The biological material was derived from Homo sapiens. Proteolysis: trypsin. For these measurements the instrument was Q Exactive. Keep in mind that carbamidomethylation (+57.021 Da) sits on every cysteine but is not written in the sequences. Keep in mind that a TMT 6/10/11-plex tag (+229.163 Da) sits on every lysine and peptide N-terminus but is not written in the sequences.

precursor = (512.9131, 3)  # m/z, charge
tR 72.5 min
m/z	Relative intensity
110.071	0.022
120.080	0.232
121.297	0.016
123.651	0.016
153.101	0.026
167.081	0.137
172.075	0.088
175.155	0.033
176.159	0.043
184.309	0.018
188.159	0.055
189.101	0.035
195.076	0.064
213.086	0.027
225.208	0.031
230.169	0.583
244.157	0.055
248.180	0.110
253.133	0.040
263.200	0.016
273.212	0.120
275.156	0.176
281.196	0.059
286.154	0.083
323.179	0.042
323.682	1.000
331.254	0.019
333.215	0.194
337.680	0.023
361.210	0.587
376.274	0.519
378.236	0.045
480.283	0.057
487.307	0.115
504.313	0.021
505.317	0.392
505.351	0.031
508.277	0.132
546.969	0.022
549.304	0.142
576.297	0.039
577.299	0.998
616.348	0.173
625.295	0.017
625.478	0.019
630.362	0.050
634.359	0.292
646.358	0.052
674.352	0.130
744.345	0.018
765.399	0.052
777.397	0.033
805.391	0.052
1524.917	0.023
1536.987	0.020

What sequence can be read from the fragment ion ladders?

Neutral precursor mass: 1535.717 Da, from m/z 512.9131 at charge 3+.

y ladder, starting at 19.018 for water plus a proton, read from the C-terminus:
y1 376.274: +357.256 = K(+229.16)
y2 505.317: +129.043 = E
y3 634.359: +129.042 = E
y4 765.399: +131.040 = M
Remaining mass between the last y ion and MH+: 771.33 = residues left unassigned

b ions: N-terminus first, starting mass one proton (1.007):
b1 361.210: +360.203 = M with the terminal +229.16
b2 508.277: +147.067 = F

Across the two ladders, b 508.277 to the complement of y 765.399: 264.06 = residues left unassigned

These singly charged ions give only part of the sequence: MF<264.06>MEEK.

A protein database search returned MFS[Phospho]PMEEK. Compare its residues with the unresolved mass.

264.06: S[Phospho]P, 264.051 by calculation
Peptide mass: 1535.717 Da (calculated).

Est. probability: 0.99
Matched peaks:
577.299	b3-H3PO4
361.210	b1
230.169	tag ion
376.274	y1
505.317	y2
634.359	y3
120.080	Imm-F
333.215	a1
616.348	y3-H2O
508.277	b2
674.352	b4-H3PO4
487.307	y2-H2O
480.283	a2
244.157	y2-H2O++
765.399	y4
805.391	b5-H3PO4